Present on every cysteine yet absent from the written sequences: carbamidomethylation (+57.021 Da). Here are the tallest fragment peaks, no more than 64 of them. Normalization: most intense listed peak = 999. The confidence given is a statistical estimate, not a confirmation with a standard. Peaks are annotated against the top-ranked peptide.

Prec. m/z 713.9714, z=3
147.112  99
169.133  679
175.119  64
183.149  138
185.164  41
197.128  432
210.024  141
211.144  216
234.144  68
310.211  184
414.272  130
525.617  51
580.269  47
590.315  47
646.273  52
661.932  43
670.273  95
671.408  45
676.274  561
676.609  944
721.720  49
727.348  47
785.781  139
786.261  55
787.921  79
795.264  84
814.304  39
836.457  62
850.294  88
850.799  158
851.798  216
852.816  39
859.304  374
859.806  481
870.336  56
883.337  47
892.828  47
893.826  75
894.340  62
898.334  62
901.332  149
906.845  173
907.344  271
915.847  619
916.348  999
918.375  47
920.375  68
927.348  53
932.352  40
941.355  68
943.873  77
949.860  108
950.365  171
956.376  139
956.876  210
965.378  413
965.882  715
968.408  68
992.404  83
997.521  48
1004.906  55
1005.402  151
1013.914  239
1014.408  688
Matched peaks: 147.11 (y1) | 234.14 (y2) | 580.27 (y6) | 727.35 (y7) | 785.78 (y13^2) | 859.30 (y14^2) | 915.85 (y15^2) | 965.38 (y16^2) | 1013.91 (y17^2) | 676.27 (y17^3) | 211.14 (b2) | 310.21 (b3) | 850.29 (y14-H2O^2) | 850.80 (y14-NH3^2) | 906.85 (y15-H2O^2) | 907.34 (y15-NH3^2) | 956.38 (y16-H2O^2) | 956.88 (y16-NH3^2) | 1004.91 (y17-H2O^2) | 1005.40 (y17-NH3^2) | 183.15 (a2) | 676.61 (y17^3 iso1) | 859.81 (y14^2 iso1) | 916.35 (y15^2 iso1) | 965.88 (y16^2 iso1)
Interpretation: IPVIFCCENNQFGMGTSK plus a calcium ion in place of two protons (+37.947 Da), site not determined
Confidence: probable, 90%
Not ruled out: none in contention
Neutral mass: 2138.892 Da

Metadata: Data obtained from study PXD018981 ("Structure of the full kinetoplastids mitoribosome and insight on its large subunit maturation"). Species in the dataset: Leishmania tarentolae and Trypanosoma cruzi cruzi. Digestion enzyme: trypsin. Source instrument: Q Exactive.